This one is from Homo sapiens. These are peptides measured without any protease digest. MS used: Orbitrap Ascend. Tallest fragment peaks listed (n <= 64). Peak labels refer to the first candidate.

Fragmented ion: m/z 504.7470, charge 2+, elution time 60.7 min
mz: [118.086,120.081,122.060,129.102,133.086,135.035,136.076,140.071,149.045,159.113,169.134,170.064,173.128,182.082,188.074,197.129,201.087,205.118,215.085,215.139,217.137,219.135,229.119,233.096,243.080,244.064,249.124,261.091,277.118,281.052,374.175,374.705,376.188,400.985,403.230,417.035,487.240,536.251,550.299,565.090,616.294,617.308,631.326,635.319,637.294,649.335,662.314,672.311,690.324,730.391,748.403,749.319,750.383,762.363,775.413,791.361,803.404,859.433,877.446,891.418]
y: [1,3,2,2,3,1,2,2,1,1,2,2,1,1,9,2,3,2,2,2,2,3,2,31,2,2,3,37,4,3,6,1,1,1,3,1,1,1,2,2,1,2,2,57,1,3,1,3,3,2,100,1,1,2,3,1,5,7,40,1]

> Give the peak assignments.
| m/z | ion |
|---|---|
| 118.086 | y1 +V |
| 403.230 | y3 +RE |
| 635.319 | y5 +MT |
| 748.403 | y6 +I |
| 374.705 | y6(2+) |
| 877.446 | y7 +E |
| 261.091 | b2 +ME |
| 374.175 | b3 +I |
| 762.363 | b6 +MTR |
| 229.119 | y2-18 |
| 617.308 | y5-18 |
| 730.391 | y6-18 |
| 859.433 | y7-18 |
| 243.080 | b2-18 |
| 233.096 | a2 |

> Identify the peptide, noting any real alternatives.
{"MEIMTREV": 0.99}

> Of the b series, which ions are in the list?
b2, b3 and b6.

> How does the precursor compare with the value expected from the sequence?
Theory gives m/z 504.7463; the error is then +1.4 ppm.